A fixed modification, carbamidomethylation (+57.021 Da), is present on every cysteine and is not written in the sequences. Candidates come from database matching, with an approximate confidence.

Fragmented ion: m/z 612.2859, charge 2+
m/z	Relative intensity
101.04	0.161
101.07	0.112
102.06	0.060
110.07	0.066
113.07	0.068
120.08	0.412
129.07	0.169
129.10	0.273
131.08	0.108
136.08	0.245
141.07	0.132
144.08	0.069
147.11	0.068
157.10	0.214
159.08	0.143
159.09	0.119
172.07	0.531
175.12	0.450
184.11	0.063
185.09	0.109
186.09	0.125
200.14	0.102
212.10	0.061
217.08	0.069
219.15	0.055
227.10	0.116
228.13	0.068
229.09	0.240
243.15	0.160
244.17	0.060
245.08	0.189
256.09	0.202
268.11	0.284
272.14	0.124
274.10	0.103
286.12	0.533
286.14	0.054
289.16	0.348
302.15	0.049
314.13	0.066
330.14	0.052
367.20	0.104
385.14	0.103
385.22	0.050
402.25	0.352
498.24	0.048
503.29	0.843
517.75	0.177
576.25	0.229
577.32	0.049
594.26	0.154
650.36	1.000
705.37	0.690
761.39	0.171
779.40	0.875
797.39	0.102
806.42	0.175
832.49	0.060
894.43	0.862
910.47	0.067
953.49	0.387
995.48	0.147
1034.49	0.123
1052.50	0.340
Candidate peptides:
- [Carbamyl]-GAGTDEFTLNR, probability 90%
PTMs: carbamylation on the N-terminus
Molecular formula: C50H78N16O20
Calculated mass: 1222.5578 Da
Mass error: -0.5 ppm
Matched intensity: 64%
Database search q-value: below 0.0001
Taxon: Mus musculus
Order taken from the database: none
Peaks accounted for: 101.04 (b1); 101.07 (internal-AG-CO); 102.06 (immonium E); 120.08 (immonium F); 129.07 (internal-AG); 131.08 (internal-GT-CO); 141.07 (internal-GT-H2O); 144.08 (a2); 159.08 (internal-GT); 172.07 (b2); 175.12 (y1); 200.14 (internal-LN-CO); 217.08 (internal-TD); 228.13 (internal-LN); 229.09 (b3); 245.08 (internal-DE); 256.09 (internal-GTD-H2O); 272.14 (y2-NH3); 274.10 (internal-GTD); 289.16 (y2); 302.15 (a4); 330.14 (b4); 385.22 (y3-NH3); 402.25 (y3); 503.29 (y4); 517.75 (y9-H2O^2+); 650.36 (y5); 761.39 (y6-H2O); 779.40 (y6); 894.43 (y7); 995.48 (y8); 1034.49 (y9-H2O); 1052.50 (y9)

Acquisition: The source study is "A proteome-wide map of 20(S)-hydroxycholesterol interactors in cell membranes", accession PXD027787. The biological source of the sample is Mus musculus. Recorded for this sample: strain: NIH3T3; material: cell lysate; extract: biotinylated 20(S)-hydroxycholesterol probe pulldown. Proteins were cut into peptides with trypsin. Note that fragmentation was by HCD.